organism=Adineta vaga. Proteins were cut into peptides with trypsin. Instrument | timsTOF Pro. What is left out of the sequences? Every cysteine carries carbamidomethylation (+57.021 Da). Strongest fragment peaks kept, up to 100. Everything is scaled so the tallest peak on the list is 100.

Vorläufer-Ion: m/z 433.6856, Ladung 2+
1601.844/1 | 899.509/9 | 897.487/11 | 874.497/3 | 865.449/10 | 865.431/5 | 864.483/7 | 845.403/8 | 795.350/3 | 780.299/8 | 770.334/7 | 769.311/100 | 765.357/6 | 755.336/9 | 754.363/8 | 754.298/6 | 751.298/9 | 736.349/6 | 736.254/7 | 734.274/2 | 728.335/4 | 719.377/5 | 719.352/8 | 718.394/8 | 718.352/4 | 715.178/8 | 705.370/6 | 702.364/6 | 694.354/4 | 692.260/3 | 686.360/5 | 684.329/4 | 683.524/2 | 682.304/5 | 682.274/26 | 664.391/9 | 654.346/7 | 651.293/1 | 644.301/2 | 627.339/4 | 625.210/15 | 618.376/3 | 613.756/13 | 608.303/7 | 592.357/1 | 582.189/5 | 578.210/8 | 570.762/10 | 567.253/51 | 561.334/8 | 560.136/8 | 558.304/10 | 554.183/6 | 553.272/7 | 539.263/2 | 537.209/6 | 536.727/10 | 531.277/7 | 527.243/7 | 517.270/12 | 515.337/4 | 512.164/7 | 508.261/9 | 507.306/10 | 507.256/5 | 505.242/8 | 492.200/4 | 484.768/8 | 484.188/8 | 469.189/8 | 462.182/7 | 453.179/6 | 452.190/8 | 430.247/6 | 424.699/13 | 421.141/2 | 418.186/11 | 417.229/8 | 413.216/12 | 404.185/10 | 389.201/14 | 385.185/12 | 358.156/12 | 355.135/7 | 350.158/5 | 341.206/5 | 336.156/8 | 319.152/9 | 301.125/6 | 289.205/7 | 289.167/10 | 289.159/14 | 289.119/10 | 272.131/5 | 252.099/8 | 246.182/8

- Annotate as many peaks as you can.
  y2-NH3 272.131, y2 289.159, y3 404.185, y4 567.253, b5 578.210, y5 682.274, b6 692.260, y6-H2O 751.298, y6 769.311

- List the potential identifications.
  PSDYDNR
Confidence in the match: 99%

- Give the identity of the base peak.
  The ion at m/z 769.311 is y6, corresponding to the last 6 residues (SDYDNR), charge 1+.

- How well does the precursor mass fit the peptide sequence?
  Using the theoretical m/z of 433.6856, one obtains an error of 0.0 ppm.

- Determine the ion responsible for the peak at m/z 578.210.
  m/z 578.210 = b5; the first 5 residues (PSDYD), charge 1+.

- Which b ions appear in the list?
  b5 and b6.